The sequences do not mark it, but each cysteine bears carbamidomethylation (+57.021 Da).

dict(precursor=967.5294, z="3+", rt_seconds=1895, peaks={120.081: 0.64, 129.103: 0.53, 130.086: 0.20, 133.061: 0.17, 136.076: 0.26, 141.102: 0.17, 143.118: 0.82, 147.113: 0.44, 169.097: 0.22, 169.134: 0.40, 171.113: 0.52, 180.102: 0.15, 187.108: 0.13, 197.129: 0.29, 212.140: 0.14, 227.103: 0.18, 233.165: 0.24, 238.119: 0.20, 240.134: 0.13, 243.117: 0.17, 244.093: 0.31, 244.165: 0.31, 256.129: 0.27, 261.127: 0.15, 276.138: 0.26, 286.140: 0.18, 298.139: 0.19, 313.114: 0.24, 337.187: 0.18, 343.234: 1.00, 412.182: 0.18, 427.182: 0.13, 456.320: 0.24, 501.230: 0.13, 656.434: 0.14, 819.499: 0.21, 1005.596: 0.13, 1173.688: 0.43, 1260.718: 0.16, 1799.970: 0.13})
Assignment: AVDQSVLLM(+15.99)KPEAELSPASVYSLLPVK
Estimated probability: 0.90
Intensity explained: 77%
Cleavages seen: 12 of 26
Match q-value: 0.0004
Species: Equus caballus
Measured neutral mass: 2899.566 Da
Stretches of unproven order: A1-V2, Q4-S5, V6-K10, P11-L15, P17-A18, S19-V20, S22-L23, P25-V26
Interpreted peaks:
129.103,y1-18
130.086,y1-17
136.076,imm. Y
141.102,int PA-28
143.118,a2
147.113,y1
169.097,int PA
169.134,int PV-28
171.113,b2
187.108,int SV
197.129,int PV
227.103,int PE
238.119,int SPA-18
244.093,int DQ
256.129,int SPA
261.127,int LM(+15.99)
276.138,int M(+15.99)K
286.140,b3
298.139,int PEA
343.234,y3
427.182,int PEAE
456.320,y4
501.230,b5
656.434,y6
819.499,y7
1005.596,y9
1173.688,y11
1260.718,y12
1799.970,y17

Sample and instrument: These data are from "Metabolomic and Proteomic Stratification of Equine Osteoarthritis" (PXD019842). Organism of origin: Equus caballus. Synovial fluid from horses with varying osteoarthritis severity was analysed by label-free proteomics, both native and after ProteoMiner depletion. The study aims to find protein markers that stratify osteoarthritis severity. Sample details: material: synovial fluid; extract: ProteoMiner depleted. Digestion of the proteins employed trypsin. Mass spectrometer used: Q Exactive.